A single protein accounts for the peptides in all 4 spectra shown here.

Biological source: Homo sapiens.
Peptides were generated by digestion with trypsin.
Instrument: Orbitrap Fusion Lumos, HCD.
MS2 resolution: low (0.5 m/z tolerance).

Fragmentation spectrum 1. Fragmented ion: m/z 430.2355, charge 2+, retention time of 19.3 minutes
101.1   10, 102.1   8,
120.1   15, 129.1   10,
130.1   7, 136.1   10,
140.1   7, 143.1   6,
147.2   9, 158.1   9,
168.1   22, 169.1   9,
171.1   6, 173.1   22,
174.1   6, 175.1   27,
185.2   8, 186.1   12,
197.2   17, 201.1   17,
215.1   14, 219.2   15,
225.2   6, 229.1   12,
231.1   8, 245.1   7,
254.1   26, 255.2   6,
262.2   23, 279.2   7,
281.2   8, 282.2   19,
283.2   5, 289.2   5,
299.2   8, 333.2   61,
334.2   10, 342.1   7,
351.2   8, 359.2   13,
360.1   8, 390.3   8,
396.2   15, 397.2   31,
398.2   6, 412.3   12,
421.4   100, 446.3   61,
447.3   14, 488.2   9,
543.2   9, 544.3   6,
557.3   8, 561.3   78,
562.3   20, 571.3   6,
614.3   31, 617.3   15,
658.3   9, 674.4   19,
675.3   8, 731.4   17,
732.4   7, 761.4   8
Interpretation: QGIDLASR
Posterior probability: 0.99
Also possible: none
Peak annotations:
y1 175.1
y2 262.2
y3 333.2
y4 446.3
y5 561.3
y6 674.4
y7 731.4
b2 186.1
b3 299.2
y2-NH3 245.1
b2-H2O 168.1
b3-NH3 282.2
b4-H2O 396.2
b4-NH3 397.2
a1 101.1
a2 or y1-NH3 158.1
b3-H2O or y5²⁺ 281.2
prec-H2O²⁺ 421.4
b4-NH3 M+1 398.2
y4 M+1 447.3
y5 M+1 562.3
y6 M+1 675.3
y7 M+1 732.4

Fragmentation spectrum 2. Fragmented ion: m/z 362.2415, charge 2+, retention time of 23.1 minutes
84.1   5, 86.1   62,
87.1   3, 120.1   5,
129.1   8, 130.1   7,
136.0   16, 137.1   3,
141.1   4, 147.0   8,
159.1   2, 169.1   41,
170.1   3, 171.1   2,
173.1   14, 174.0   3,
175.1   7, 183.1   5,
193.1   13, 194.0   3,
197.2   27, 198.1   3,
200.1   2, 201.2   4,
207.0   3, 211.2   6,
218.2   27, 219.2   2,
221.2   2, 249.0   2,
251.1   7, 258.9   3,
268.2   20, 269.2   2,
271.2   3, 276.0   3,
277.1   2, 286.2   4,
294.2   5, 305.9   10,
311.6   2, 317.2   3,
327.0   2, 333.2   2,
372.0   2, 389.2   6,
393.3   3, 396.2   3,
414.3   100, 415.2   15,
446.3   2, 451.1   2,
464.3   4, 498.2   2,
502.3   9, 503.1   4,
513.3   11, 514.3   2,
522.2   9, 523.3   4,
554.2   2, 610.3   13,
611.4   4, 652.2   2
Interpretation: IPVPVAK
Posterior probability: 0.99
Also possible: none
Peak annotations:
y1 147.0
y2 218.2
y3 317.2
y4 414.3
y5 513.3
y6 610.3
y6²⁺ 305.9
b2 211.2
y1-H2O 129.1
y2-H2O 200.1
b2-H2O 193.1
b4-H2O 389.2
a2 183.1
y4 M+1 415.2
y5 M+1 514.3
y6 M+1 611.4

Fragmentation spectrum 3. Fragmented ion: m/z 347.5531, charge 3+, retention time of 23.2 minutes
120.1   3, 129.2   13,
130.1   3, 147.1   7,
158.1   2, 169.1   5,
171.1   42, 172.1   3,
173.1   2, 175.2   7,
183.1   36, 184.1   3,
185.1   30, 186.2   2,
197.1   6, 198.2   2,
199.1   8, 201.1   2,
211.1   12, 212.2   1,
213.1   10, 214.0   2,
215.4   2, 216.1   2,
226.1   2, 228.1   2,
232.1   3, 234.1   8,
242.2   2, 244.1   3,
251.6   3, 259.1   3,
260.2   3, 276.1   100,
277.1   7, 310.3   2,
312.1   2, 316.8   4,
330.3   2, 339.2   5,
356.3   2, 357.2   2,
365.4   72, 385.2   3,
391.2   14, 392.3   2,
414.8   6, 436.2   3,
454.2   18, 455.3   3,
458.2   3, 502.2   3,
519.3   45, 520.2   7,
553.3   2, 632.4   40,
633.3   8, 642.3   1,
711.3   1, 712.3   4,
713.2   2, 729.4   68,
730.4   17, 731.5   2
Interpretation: IVVPLKDTR
Posterior probability: 0.99
Also possible: none
Peak annotations:
y1 175.2
y2 276.1
y3 391.2
y4 519.3
y5 632.4
y6 729.4
y6²⁺ 365.4
y7²⁺ 414.8
b2 213.1
y2-NH3 259.1
a2 185.1
y3 M+1 392.3
y4 M+1 520.2
y5 M+1 633.3
y6 M+1 730.4

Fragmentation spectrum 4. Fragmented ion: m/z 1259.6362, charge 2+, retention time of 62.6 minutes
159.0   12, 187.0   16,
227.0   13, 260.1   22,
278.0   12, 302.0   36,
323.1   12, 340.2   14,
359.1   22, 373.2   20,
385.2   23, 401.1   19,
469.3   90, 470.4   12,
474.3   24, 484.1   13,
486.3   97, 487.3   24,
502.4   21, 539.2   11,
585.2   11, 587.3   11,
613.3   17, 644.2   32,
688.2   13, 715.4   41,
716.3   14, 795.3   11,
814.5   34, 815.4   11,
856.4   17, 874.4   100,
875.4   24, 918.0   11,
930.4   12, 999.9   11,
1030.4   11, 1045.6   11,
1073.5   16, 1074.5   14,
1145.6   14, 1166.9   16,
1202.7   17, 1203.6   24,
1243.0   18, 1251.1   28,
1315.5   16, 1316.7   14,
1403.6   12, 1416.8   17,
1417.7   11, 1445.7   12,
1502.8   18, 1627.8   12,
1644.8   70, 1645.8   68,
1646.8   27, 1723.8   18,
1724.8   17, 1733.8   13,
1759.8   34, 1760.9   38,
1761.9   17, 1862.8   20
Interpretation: SVDVTEKDPMTLEC[+57.0215]VVAGTPELK
Posterior probability: 0.90
Also possible: none
Peak annotations:
y2 260.1
y4 486.3
y5 587.3
y6 644.2
y7 715.4
y8 814.5
y10 1073.5
y11 1202.7
y12 1315.5
y13 1416.8
y15 1644.8
y16 1759.8
y21²⁺ 1166.9
b2 187.0
b3 302.0
b4 401.1
b5 502.4
b8 874.4
b11 1203.6
b13 1445.7
y4-NH3 469.3
y15-NH3 1627.8
b5-H2O 484.1
b6-H2O 613.3
b8-H2O 856.4
a2 159.0
a4 373.2
a5 474.3
y4-NH3 M+1 470.4
y4 M+1 487.3
y7 M+1 716.3
y8 M+1 815.4
b8 M+1 875.4
y13 M+1 1417.7
y15 M+1 1645.8
y16 M+1 1760.9

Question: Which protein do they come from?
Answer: Titin (TTN, Q8WZ42).